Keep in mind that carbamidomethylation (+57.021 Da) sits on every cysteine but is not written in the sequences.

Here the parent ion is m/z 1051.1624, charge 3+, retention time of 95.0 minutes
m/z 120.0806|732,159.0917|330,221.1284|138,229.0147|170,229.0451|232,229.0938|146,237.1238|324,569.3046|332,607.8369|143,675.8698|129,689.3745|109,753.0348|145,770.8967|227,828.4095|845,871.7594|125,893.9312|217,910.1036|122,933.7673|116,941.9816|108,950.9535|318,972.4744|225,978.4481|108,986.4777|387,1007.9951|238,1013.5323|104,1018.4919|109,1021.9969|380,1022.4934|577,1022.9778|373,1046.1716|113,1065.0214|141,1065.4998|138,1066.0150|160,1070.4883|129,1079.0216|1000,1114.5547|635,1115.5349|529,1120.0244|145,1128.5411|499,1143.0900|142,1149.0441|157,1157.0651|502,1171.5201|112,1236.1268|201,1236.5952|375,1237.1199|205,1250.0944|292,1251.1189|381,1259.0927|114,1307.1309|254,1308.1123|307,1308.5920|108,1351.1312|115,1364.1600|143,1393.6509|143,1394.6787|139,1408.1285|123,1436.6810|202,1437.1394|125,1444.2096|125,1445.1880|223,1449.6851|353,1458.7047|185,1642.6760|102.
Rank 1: RISPDRVYINYYDMNAANVGWNNSTFA (almost certain)
Modifications: none
Formula: C140H203N39O43S
Monoisotopic mass: 3150.4618 Da
Matched intensity: 53%
Bond coverage: 16 of 26
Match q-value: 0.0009
From protein: Macrophage migration inhibitory factor (MIF, P14174)
Position in protein: 89-115
Observed mass: 3150.465 Da
Peptide ends: one end was not made by the enzyme
Peaks accounted for: immonium F 120.0806 | immonium W 159.0917 | NN internal 229.0938 | y2+ 237.1238 | b5+ 569.3046 | b10++ 607.8369 | b11++ 689.3745 | b12++ 770.8967 | b13++ 828.4095 | b14++ 893.9312 | b15++ 950.9535 | y9-NH3+ 978.4481 | b16++ 986.4777 | b17++ 1021.9969 | b17++ M+1 1022.4934 | b18-NH3++ 1070.4883 | b18++ 1079.0216 | b19-NH3++ 1120.0244 | b19++ 1128.5411 | b20++ 1157.0651 | b21++ 1250.0944 | b22++ 1307.1309 | b23++ 1364.1600 | b25-NH3++ 1449.6851

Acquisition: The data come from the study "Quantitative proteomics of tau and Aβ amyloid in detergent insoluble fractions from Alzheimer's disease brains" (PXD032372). The specimen is from Homo sapiens. Sample conditions: material: frontal cortex; clinical group: Alzheimer's disease. Protein cleavage by Lys-N. The spectra come from Orbitrap Eclipse, and fragmentation was by HCD.